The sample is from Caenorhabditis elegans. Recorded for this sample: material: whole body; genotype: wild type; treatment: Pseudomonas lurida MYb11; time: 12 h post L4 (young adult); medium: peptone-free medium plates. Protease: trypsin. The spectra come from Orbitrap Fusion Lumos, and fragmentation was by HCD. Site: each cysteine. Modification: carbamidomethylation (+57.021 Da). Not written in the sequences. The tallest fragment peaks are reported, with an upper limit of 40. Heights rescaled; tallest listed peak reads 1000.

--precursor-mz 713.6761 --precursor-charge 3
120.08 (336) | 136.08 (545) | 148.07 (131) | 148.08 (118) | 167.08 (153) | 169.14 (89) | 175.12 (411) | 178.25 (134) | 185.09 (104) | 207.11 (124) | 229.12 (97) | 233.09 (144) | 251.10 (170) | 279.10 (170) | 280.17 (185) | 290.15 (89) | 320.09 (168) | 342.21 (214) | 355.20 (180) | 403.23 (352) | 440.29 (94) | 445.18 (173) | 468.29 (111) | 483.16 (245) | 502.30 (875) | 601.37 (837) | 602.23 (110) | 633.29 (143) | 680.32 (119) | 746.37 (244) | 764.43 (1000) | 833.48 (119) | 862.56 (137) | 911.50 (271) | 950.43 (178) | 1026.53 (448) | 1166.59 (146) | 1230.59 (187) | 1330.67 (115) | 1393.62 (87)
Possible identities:
- YDPSIGIYGM[Oxidation]DFYVVLDR 99%
Modified residues: oxidation on M10
Monoisotopic mass: 2138.0030 Da
Species: Caenorhabditis elegans
Assignments: 175.12 is y1 +R | 290.15 is y2 +D | 403.23 is y3 +L | 502.30 is y4 +V | 601.37 is y5 +V | 764.43 is y6 +Y | 911.50 is y7 +F | 1026.53 is y8 +D | 1230.59 is y10 +GM[Oxidation] | 279.10 is b2 +YD | 633.29 is b6 | 746.37 is b7 +I | 1166.59 is y10-CH4SO | 445.18 is b4-H2O | 251.10 is a2 | 167.08 is int. PS-H2O | 185.09 is int. PS | 229.12 is int. LD | 320.09 is int. GM[Oxidation]D | 355.20 is int. PSIG | 468.29 is int. PSIGI | 483.16 is int. YGM[Oxidation]D | 120.08 is Imm-F | 136.08 is Imm-Y